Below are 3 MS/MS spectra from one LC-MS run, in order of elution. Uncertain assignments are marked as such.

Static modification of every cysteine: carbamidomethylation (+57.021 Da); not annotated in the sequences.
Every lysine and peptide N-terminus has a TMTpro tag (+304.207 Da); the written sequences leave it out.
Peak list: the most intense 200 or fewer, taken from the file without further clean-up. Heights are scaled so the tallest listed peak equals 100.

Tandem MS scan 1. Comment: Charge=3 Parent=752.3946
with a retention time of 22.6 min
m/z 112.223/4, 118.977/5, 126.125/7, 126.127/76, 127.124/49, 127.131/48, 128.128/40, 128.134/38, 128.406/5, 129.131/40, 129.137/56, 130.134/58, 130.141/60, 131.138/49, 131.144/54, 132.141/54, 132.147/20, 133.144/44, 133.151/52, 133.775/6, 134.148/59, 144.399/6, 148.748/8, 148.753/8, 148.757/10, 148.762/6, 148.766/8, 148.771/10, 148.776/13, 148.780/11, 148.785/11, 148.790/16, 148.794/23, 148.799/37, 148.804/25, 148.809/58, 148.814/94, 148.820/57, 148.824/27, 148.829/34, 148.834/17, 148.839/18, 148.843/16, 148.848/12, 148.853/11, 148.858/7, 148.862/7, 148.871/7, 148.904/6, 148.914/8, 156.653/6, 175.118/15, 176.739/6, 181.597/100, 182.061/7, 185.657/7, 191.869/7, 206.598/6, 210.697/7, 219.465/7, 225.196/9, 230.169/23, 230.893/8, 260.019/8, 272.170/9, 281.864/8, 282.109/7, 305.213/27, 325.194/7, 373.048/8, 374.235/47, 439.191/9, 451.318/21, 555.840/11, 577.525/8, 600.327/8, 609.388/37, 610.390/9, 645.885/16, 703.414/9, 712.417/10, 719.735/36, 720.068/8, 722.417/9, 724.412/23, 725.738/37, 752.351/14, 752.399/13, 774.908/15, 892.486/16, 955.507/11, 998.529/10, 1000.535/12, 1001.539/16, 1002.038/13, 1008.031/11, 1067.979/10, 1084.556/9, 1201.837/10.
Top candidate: S(ph)PENTEGKDGTK
Assignment confidence: 0.90
Elemental formula: C74[13C]21H159N18[15N]6O35P; Calculated mass: 2254.1664 Da; Intensity explained: 48%; Bonds covered: 5 of 11; Precursor neutral mass: 2254.162 Da
Marked peaks:
451.318  y1
609.388  y3
724.412  y4
722.417  y8 2+
892.486  y11 2+
600.327  b3-H3PO4
774.908  b9-H3PO4 2+
719.735  precursor-H3PO4 3+
752.399  precursor 3+
305.213  intact tag
126.125  reporter ion
126.127  reporter ion
127.124  reporter ion
127.131  reporter ion
128.128  reporter ion
128.134  reporter ion
129.131  reporter ion
129.137  reporter ion
130.134  reporter ion
130.141  reporter ion
131.138  reporter ion
131.144  reporter ion
132.141  reporter ion
132.147  reporter ion
133.144  reporter ion
133.151  reporter ion
134.148  reporter ion
610.390  y3 isotope
720.068  precursor-H3PO4 3+ isotope

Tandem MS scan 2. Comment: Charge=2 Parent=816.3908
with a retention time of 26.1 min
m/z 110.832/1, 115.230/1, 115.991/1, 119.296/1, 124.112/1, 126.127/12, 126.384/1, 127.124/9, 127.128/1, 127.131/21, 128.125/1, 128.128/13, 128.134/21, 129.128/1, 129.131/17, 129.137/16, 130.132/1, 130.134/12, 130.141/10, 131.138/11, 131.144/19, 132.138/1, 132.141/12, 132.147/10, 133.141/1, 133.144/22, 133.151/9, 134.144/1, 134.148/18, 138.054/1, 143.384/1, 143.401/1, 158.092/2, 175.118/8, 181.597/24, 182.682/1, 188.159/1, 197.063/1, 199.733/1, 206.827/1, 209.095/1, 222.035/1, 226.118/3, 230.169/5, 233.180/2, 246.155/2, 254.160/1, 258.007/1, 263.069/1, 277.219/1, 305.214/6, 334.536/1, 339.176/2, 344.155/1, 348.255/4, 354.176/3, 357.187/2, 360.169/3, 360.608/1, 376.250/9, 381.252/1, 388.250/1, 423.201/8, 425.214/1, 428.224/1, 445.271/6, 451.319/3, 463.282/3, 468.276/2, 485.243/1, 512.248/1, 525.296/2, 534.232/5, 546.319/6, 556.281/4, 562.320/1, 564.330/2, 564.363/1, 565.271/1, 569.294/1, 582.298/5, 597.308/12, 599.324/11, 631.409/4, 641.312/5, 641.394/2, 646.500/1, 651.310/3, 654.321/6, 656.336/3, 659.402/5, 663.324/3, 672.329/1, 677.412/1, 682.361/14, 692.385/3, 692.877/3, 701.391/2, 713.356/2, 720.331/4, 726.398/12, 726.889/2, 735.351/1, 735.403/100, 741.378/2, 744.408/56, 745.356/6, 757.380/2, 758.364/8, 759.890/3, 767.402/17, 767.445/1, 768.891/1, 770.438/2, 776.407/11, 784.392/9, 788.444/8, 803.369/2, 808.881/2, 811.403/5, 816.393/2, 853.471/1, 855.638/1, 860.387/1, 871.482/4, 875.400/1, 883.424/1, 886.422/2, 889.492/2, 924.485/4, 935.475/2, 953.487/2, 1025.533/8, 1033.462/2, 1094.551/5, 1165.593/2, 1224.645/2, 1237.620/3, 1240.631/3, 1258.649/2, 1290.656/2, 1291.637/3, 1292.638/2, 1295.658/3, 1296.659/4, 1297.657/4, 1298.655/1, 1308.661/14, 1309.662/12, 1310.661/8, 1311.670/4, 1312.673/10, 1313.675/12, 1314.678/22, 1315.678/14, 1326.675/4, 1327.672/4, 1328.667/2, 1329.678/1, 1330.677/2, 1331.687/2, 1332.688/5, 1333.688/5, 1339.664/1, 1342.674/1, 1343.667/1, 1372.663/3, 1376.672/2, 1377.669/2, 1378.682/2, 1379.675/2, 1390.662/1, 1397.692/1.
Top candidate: AST(ph)IEM(ox)PQQAR
Assignment confidence: 0.80
Alternatives: AS(ph)TIEM(ox)PQQAR [0.15]
The peaks do not settle the modification site.
Precursor neutral mass: 1630.767 Da
Marked peaks (best match):
175.118  y1
246.155  y2
599.324  y5
875.400  y7
376.250  b1
463.282  b2
757.380  b4
886.422  b5
1033.462  b6
158.092  y1-NH3
357.187  y3-NH3
485.243  y4-NH3
582.298  y5-NH3
682.361  y6-CH4SO
811.403  y7-CH4SO
924.485  y8-CH4SO
445.271  b2-H2O
546.319  b3-H3PO4
659.402  b4-H3PO4
788.444  b5-H3PO4
935.475  b6-H3PO4
348.255  a1
767.402  precursor-H3PO4 2+
784.392  precursor-CH4SO 2+
816.393  precursor 2+
305.214  intact tag
126.127  reporter ion
127.124  reporter ion
127.128  reporter ion
127.131  reporter ion
128.125  reporter ion
128.128  reporter ion
128.134  reporter ion
129.128  reporter ion
129.131  reporter ion
129.137  reporter ion
130.132  reporter ion
130.134  reporter ion
130.141  reporter ion
131.138  reporter ion
131.144  reporter ion
132.138  reporter ion
132.141  reporter ion
132.147  reporter ion
133.141  reporter ion
133.144  reporter ion
133.151  reporter ion
134.144  reporter ion
134.148  reporter ion

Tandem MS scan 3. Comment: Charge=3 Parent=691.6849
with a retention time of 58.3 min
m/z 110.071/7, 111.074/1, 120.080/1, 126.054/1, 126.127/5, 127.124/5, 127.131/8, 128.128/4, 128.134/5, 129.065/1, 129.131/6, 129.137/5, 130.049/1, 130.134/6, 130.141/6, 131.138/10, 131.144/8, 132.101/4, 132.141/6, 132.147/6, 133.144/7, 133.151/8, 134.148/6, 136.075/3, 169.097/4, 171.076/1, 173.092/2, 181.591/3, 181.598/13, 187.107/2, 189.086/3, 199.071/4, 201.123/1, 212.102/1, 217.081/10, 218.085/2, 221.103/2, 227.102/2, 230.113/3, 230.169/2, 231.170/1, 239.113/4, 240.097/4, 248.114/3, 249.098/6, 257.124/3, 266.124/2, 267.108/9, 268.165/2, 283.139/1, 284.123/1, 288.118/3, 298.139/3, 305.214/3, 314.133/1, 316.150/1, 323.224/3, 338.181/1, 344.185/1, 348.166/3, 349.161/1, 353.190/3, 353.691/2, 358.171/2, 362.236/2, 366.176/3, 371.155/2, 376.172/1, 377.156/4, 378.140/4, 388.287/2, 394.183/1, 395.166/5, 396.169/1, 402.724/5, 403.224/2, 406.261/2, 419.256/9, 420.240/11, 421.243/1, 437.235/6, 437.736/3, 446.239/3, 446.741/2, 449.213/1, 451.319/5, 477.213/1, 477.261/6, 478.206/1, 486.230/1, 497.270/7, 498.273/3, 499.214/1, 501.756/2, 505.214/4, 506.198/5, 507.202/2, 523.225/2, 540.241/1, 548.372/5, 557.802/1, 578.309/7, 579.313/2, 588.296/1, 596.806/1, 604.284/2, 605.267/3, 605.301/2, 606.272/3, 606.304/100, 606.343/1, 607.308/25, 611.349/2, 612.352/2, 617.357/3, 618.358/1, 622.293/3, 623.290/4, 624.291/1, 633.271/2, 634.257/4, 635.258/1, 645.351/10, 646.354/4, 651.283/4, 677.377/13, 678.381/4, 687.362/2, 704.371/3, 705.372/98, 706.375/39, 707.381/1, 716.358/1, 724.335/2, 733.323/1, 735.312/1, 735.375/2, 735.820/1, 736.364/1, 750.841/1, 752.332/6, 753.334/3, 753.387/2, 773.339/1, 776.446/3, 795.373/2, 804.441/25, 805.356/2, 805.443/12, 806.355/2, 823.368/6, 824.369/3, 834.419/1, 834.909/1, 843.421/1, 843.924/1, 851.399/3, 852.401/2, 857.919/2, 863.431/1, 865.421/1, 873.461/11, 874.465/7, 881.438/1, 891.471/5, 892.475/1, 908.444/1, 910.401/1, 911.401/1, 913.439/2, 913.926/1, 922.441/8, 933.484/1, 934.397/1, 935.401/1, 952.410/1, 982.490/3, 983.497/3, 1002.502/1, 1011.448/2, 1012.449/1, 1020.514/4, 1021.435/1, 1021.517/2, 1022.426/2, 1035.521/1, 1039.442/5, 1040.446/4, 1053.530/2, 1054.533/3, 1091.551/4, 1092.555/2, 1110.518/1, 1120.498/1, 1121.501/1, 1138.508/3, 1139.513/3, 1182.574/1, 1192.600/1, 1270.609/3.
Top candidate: DGEVVSEATQQQHEVL
Assignment confidence: 0.99
Elemental formula: C81[13C]7H142N22[15N]2O33; Calculated mass: 2072.0347 Da; Intensity explained: 69%; Bonds covered: 12 of 15; Precursor neutral mass: 2072.033 Da
Marked peaks:
231.170  y2
497.270  y4
753.387  y6
881.438  y7
982.490  y8
1053.530  y9
1182.574  y10
420.240  b1
477.261  b2
606.304  b3
705.372  b4
804.441  b5
891.471  b6
1020.514  b7
1091.551  b8
1192.600  b9
735.375  y6-H2O
736.364  y6-NH3
863.431  y7-H2O
1035.521  y9-H2O
588.296  b3-H2O
687.362  b4-H2O
873.461  b6-H2O
1002.502  b7-H2O
578.309  a3
677.377  a4
776.446  a5
169.097  internal VS-H2O
173.092  internal AT
187.107  internal VS
189.086  internal SE-CO
199.071  internal SE-H2O
212.102  internal TQ-H2O
217.081  internal SE
230.113  internal TQ
239.113  internal HE-CO
249.098  internal HE-H2O
257.124  internal QQ
266.124  internal QH
267.108  internal HE
288.118  internal SEA
298.139  internal VSE-H2O
316.150  internal VSE
348.166  internal HEV-H2O
358.171  internal TQQ
366.176  internal HEV
377.156  internal QHE-H2O
394.183  internal QQH
395.166  internal QHE
486.230  internal TQQQ
523.225  internal QQHE
110.071  H immonium
305.214  intact tag
126.127  reporter ion
127.124  reporter ion
127.131  reporter ion
128.128  reporter ion
128.134  reporter ion
129.131  reporter ion
129.137  reporter ion
130.134  reporter ion
130.141  reporter ion
131.138  reporter ion
131.144  reporter ion
132.141  reporter ion
132.147  reporter ion
133.144  reporter ion
133.151  reporter ion
134.148  reporter ion
111.074  H immonium isotope
218.085  internal SE isotope
396.169  internal QHE isotope
421.243  b1 isotope
498.273  y4 isotope
579.313  a3 isotope
607.308  b3 isotope
678.381  a4 isotope
706.375  b4 isotope
707.381  b4 2nd isotope
805.443  b5 isotope
874.465  b6-H2O isotope
892.475  b6 isotope
983.497  y8 isotope
1021.517  b7 isotope
1054.533  y9 isotope
1092.555  b8 isotope

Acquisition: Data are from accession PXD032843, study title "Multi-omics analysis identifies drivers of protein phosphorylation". The sample under study is from Mus musculus. Sample conditions: strain: Collaborative Cross strains (mixed in multiplex); material: heart; treatment: fasted 6 hours; extract: Fe-NTA phosphopeptide enrichment; multiplexed samples: male and female mice of 58 Collaborative Cross strains plus pooled reference. Proteins were proteolysed with trypsin. Fragmentation used: HCD.